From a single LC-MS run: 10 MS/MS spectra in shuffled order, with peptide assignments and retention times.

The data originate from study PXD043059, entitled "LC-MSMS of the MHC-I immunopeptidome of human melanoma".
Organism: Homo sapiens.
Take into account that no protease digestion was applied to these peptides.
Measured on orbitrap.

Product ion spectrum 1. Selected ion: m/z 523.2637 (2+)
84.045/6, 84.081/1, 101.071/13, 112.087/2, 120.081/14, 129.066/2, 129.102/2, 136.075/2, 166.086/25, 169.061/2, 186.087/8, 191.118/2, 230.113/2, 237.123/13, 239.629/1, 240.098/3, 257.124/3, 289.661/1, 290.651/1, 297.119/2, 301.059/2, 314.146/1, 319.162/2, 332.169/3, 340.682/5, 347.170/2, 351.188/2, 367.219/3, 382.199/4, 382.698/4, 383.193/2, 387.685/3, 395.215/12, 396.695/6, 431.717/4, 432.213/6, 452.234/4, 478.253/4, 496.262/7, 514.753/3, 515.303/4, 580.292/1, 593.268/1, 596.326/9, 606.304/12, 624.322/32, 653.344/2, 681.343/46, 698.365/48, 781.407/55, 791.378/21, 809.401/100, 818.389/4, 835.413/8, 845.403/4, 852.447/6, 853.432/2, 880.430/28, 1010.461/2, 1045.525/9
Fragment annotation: immonium Q-NH3 (84.045), immonium Q (101.071), immonium R-NH3 (112.087), immonium F (120.081), y1 (166.086), internal QG (186.087), internal TQ (230.113), y2 (237.123), b4-H2O 2+ (239.629), internal GQA (257.124), internal QGQ (314.146), b6-H2O 2+ (332.169), y3-H2O (347.170), a3 (367.219), b3 (395.215), b7-NH3 2+ (396.695), b8-H2O 2+ (431.717), b8-NH3 2+ (432.213), b4-H2O (478.253), b4 (496.262), p-NH3 2+ (514.753), a5 (596.326), b5 (624.322), a6 (653.344), b6 (681.343), a7 (781.407), b7 (809.401), a8 (852.447), b8 (880.430)
Possible identities:
  RTHTQGQAF, probability 99%
Elution time: 22.2 minutes

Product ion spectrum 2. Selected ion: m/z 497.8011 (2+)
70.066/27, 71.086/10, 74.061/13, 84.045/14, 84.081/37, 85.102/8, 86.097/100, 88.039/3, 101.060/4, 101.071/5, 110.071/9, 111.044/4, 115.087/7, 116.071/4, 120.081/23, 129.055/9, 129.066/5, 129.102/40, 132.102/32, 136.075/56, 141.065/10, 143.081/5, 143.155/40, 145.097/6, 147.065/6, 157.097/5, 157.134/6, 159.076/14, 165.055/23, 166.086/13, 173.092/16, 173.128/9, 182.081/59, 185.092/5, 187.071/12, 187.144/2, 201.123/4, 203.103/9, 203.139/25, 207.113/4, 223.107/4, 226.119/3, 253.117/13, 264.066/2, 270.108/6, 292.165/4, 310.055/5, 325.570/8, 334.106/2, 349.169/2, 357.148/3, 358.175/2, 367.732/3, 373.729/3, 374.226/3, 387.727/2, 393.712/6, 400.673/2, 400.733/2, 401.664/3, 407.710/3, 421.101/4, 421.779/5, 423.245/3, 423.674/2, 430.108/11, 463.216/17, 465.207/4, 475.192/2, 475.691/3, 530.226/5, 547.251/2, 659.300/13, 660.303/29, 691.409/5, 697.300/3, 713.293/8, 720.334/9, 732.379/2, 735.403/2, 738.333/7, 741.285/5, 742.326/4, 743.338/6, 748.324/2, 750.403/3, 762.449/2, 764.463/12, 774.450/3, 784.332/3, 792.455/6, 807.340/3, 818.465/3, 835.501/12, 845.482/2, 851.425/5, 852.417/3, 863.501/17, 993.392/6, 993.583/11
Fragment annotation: immonium T (74.061), immonium K-NH3 (84.081), immonium L/I (86.097), y1 (132.102), immonium Y (136.075), y2 (203.139), b2 (292.165), b7-H2O 2+ (387.727), b8-H2O 2+ (423.245), b6 (691.409), a7 (764.463), b7-H2O (774.450), b7 (792.455), a8 (835.501), b8-H2O (845.482), b8 (863.501)
Possible identities:
  KYKASITAL, probability 98%
Elution time: 51.1 minutes

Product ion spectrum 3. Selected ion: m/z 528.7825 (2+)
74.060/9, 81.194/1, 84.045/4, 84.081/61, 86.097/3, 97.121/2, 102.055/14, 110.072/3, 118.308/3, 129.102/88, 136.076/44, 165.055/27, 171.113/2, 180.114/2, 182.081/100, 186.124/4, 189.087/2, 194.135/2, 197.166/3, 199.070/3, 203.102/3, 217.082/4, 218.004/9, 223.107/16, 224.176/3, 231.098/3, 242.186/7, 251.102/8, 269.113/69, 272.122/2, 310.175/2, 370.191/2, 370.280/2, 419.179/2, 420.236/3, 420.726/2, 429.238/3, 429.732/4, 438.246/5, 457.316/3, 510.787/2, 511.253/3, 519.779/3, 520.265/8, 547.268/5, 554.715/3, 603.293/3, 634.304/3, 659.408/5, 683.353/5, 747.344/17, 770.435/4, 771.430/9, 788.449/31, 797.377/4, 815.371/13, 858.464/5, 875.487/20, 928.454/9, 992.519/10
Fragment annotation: immonium T (74.060), immonium E-H2O (84.045), immonium K-NH3 (84.081), immonium L/I (86.097), immonium E (102.055), immonium Y (136.076), y1 (182.081), internal ST (189.087), internal ES-H2O (199.070), internal TT (203.102), internal ES (217.082), b2-H2O (224.176), internal TE (231.098), b2 (242.186), y2-H2O (251.102), y2 (269.113), b3 (370.280), internal STTE (419.179), b8-H2O 2+ (429.238), b8-NH3 2+ (429.732), b8 2+ (438.246), b4 (457.316), p-H2O 2+ (519.779), p-NH3 2+ (520.265), b6 (659.408), b7-H2O (770.435), b7-NH3 (771.430), b7 (788.449), y7-H2O (797.377), y7 (815.371), b8-NH3 (858.464), b8 (875.487), y8 (928.454)
Possible identities:
  KLKSTTESY, probability 99%
Elution time: 24.0 minutes

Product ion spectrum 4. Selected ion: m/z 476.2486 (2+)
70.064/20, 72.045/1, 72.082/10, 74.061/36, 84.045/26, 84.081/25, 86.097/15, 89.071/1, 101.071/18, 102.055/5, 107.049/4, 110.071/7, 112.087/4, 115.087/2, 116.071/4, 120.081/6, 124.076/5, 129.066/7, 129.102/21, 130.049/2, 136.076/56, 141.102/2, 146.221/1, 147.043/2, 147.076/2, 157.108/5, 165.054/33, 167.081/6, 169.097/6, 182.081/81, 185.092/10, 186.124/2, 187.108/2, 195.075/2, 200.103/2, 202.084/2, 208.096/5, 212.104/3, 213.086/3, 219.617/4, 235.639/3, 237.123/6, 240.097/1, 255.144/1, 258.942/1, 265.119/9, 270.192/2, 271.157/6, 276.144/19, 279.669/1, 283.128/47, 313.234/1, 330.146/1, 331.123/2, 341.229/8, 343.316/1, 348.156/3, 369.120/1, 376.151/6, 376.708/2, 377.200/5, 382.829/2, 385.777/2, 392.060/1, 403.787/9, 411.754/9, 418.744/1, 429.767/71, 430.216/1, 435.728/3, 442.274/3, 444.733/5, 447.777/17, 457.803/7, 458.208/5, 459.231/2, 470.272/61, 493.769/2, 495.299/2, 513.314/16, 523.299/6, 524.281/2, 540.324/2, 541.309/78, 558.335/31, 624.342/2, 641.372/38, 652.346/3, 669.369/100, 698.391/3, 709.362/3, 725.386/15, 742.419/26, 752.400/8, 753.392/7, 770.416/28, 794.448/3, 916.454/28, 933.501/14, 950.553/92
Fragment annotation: immonium T (74.061), immonium E-H2O (84.045), immonium L/I (86.097), immonium Q (101.071), immonium E (102.055), immonium R-NH3 (112.087), immonium Y (136.076), y1 (182.081), internal AQ (200.103), b4 2+ (235.639), y2-H2O (265.119), b2 (270.192), b5 2+ (271.157), y2 (283.128), a3 (313.234), b3 (341.229), b7-H2O 2+ (376.708), b7-NH3 2+ (377.200), a4 (442.274), b4 (470.272), a5 (513.314), b5-H2O (523.299), b5-NH3 (524.281), b5 (541.309), a6 (641.372), b6-NH3 (652.346), b6 (669.369), a7 (742.419), b7-H2O (752.400), b7-NH3 (753.392), b7 (770.416)
Possible identities:
  RLAEAQTY, probability 99%
Elution time: 37.7 minutes

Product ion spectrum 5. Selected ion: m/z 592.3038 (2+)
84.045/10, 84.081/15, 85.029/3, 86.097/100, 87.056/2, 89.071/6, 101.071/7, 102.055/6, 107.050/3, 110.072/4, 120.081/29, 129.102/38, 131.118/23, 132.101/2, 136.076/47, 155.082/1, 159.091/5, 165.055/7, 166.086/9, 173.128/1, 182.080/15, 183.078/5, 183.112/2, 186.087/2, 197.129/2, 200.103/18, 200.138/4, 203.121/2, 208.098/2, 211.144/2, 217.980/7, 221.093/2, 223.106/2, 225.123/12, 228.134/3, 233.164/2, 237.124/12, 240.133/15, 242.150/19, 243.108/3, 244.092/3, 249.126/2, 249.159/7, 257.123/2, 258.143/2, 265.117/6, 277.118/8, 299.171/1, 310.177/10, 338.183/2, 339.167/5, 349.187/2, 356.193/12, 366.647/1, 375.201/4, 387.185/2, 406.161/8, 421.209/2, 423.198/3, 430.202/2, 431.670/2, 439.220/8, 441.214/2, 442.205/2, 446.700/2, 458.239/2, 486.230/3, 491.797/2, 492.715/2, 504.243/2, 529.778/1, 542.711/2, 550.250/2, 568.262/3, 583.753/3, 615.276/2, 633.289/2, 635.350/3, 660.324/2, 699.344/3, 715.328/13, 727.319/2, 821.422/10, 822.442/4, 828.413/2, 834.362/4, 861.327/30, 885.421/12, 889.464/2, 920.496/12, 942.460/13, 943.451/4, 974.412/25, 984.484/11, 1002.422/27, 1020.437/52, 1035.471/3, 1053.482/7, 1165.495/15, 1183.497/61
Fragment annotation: immonium E-H2O (84.045), immonium K-NH3 (84.081), immonium L/I (86.097), immonium N (87.056), immonium Q (101.071), immonium E (102.055), immonium F (120.081), immonium Y (136.076), y1 (182.080), b2-NH3 (225.123), b2 (242.150), y2 (310.177), b3-H2O (338.183), b3-NH3 (339.167), b3 (356.193), internal NLF (375.201), internal EEK (387.185), internal FEE (406.161), y3-H2O (421.209), y3 (439.220), internal NLFE (504.243), y4-H2O (550.250), y4 (568.262), y5 (715.328), y6 (828.413), y7 (942.460), y8-NH3 (1053.482)
Possible identities:
  LQNLFEEKY, probability 99%
Elution time: 74.7 minutes

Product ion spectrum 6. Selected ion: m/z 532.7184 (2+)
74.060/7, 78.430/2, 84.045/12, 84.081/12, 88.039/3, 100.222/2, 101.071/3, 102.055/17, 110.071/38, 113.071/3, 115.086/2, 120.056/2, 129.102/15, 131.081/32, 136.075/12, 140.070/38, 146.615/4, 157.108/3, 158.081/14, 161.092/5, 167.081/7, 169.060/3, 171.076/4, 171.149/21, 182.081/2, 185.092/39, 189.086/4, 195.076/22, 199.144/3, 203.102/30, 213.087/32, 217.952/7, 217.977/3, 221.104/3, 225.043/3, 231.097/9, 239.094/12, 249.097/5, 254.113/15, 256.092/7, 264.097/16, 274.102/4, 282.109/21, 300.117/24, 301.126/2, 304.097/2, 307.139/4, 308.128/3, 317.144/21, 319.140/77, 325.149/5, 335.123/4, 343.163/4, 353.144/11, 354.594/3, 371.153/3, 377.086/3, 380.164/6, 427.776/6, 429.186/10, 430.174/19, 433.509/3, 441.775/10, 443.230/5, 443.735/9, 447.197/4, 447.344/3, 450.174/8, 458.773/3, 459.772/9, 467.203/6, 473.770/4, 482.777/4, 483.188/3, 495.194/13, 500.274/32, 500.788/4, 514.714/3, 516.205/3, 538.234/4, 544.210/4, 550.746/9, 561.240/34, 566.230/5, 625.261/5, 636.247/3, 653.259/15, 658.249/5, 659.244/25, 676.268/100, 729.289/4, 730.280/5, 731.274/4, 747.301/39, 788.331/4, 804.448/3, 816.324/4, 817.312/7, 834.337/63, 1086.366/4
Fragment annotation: immonium T (74.060), immonium E-H2O (84.045), immonium D (88.039), immonium Q (101.071), a1 (102.055), immonium H (110.071), immonium Y (136.075), internal TS-CO (161.092), internal TS-H2O (171.076), y1 (182.081), internal TS (189.086), a2 (203.102), b2-H2O (213.087), b2 (231.097), internal SAD-H2O (256.092), internal SAD (274.102), b3-H2O (300.117), y2-H2O (301.126), y2 (319.140), b4-H2O (371.153), internal NQH (380.164), y3-H2O (429.186), y3-NH3 (430.174), y3 (447.197), internal DNQH (495.194), y4-NH3 (544.210), y4 (561.240), y5-H2O (658.249), y5-NH3 (659.244), y5 (676.268), y6-H2O (729.289), y6-NH3 (730.280), y6 (747.301), y7-H2O (816.324), y7-NH3 (817.312), y7 (834.337)
Possible identities:
  ETSADNQHY, probability 99%
Elution time: 22.4 minutes

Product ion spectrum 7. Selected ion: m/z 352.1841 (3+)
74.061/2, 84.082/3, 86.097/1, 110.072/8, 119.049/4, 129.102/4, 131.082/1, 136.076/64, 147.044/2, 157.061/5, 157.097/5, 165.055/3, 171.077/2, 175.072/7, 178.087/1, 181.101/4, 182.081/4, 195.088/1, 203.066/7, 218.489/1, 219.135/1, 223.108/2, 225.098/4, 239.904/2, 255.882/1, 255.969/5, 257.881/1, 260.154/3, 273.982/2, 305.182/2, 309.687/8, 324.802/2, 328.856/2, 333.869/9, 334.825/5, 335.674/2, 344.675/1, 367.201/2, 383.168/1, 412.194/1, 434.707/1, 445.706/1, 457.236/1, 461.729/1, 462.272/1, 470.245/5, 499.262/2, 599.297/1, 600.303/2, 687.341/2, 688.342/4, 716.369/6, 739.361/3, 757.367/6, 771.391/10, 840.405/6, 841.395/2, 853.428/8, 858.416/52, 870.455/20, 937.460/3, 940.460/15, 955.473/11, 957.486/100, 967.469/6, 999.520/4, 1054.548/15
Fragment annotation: immonium T (74.061), immonium H (110.072), a2 (157.097), y2 (219.135), y5 2+ (309.687), y6 2+ (367.201), y4 (462.272), y8-H2O 2+ (470.245), y6-NH3 (716.369), y7-NH3 (853.428), y7 (870.455), b8 (937.460), y8-NH3 (940.460), y8 (957.486)
Possible identities:
  PSHDRSRTV, probability 99%
Elution time: 13.8 minutes

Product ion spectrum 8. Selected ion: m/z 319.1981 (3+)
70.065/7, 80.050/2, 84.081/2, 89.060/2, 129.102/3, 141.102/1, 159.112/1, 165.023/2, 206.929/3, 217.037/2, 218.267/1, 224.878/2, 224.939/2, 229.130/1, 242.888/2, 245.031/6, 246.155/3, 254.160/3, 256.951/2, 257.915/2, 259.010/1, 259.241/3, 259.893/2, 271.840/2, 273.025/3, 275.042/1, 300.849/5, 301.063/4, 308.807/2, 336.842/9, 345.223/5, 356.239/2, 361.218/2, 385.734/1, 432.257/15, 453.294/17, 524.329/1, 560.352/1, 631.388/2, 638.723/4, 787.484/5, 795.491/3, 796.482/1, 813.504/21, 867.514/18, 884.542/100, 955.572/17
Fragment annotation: immonium P (70.065), immonium K-NH3 (84.081), a2 (141.102), y2-NH3 (229.130), y2 (246.155), internal PR (254.160), y3 (345.223), internal RAK (356.239), y7-NH3 2+ (385.734), y4 (432.257), internal PRAK (453.294), b5 (524.329), y5 (560.352), y6 (631.388), y7 (787.484), y8-NH3 (867.514), y8 (884.542), p (955.572)
Possible identities:
  APRAKSVRA, probability 99%
Elution time: 13.8 minutes

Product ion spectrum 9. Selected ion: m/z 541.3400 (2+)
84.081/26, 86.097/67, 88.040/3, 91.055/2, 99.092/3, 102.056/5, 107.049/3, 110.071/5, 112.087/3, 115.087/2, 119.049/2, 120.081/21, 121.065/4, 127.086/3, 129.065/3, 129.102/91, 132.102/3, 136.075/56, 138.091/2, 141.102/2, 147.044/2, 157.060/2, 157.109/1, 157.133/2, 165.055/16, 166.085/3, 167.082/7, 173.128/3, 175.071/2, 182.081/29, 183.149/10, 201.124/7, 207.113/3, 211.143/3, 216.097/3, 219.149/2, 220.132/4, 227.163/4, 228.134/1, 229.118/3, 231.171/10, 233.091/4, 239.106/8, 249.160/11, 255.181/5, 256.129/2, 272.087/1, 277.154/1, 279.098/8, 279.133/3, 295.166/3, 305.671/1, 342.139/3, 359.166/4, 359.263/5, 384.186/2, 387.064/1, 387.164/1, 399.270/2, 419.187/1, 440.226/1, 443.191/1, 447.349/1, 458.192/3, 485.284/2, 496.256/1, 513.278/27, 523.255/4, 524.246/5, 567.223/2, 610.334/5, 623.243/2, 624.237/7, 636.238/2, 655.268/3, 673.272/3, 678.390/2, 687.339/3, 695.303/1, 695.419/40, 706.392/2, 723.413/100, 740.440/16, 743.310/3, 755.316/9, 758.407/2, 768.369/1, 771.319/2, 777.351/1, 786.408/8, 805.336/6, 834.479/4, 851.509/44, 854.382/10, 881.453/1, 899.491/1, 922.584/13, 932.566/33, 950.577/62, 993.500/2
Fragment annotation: immonium K-NH3 (84.081), immonium L/I (86.097), immonium E (102.056), immonium R-NH3 (112.087), y1 (132.102), y2 (231.171), b5 2+ (305.671), y3 (359.263), a4 (485.284), b4-NH3 (496.256), b4 (513.278), b5 (610.334), a6 (695.419), b6-NH3 (706.392), b6 (723.413), b7-NH3 (834.479), b7 (851.509), a8 (922.584), b8-H2O (932.566), b8 (950.577)
Possible identities:
  RLNEPIKVL, probability 99%
Elution time: 64.0 minutes

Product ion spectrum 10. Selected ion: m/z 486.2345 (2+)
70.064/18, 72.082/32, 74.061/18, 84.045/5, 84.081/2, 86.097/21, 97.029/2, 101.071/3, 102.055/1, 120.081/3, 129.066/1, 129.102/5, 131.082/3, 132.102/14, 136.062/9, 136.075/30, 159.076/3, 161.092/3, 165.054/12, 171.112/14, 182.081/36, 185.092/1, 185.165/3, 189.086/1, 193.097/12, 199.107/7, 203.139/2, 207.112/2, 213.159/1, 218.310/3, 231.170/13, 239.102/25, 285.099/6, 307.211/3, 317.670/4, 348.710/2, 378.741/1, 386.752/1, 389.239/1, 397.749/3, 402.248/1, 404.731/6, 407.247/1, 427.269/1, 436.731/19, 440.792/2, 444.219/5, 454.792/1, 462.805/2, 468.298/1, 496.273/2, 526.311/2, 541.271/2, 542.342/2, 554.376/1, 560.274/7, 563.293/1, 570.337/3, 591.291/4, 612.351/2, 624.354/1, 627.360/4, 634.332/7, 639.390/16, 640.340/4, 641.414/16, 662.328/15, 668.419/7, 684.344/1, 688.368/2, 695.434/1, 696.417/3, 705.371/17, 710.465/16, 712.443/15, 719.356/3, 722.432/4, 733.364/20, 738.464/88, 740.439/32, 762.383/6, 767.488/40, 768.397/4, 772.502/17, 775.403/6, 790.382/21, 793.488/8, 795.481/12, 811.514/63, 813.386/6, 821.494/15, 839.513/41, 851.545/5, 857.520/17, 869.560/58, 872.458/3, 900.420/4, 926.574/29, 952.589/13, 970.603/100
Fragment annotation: immonium E-H2O (84.045), immonium E (102.055), immonium F (120.081), a2 (131.082), immonium Y (136.075), b2 (159.076), y1 (182.081), y2 (239.102), b4 (444.219), a5 (563.293), b5 (591.291), a6 (634.332), b6 (662.328), y6 (684.344), a7 (705.371), b7 (733.364), a8 (762.383), b8 (790.382), y7 (813.386), y8 (900.420)
Possible identities:
  ASERFAAGY, probability 99%
Probable second peptide in the scan: TPSRKGLVL, 2+, precursor 485.81. Ions: y1 (132.102), b2 (199.107), y2 (231.170), b5 (570.337), b6 (627.360), b7 (740.439), y7 (772.502), b8 (839.513), y8 (869.560)
Elution time: 47.7 minutes